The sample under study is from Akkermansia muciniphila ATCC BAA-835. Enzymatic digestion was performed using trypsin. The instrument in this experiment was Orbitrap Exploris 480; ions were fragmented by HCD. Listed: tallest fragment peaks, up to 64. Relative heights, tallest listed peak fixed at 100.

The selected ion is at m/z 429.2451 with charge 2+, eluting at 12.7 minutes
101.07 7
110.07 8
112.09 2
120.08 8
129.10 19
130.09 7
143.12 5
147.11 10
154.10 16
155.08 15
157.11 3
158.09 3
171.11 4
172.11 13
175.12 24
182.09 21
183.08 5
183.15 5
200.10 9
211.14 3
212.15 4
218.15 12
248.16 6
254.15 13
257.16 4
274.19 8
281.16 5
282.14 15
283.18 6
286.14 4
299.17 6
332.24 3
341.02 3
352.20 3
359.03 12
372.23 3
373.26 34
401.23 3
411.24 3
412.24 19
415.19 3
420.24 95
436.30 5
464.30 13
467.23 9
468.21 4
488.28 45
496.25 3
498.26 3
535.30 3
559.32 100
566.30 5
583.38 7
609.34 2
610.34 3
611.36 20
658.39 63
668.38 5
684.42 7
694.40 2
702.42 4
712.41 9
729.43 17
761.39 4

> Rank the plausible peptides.
QAVADVVR
Probability correct: 99%
Could also be: -

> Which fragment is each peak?
y_5 (559.32) | precursor-H2O^2 (420.24) | y_6 (658.39) | y_4 (488.28) | y_3 (373.26) | y_1 (175.12) | b_2-H2O (182.09) | y_7 (729.43) | b_3-NH3 (282.14) | a_2 (172.11) | b_5-H2O (467.23) | b_2 (200.10) | y_2 (274.19) | a_1 (101.07) | b_3 (299.17) | b_3-H2O (281.16) | b_2-NH3 (183.08) | b_6-H2O (566.30) | internal AV-CO (143.12) | internal AV (171.11) | b_5-NH3 (468.21) | internal VAD (286.14) | y_2-NH3 (257.16) | y_1-H2O (157.11) | b_4-H2O (352.20) | y_1-NH3 (158.09) | imm(R-NH3) (112.09)
Likely interfering peptide: RPPIFTK (2+, m/z 429.76): y_1 (147.11) | y_2 (248.16) | b_4 (464.30) | b_5 (611.36) | y_6 (702.42) | b_6 (712.41)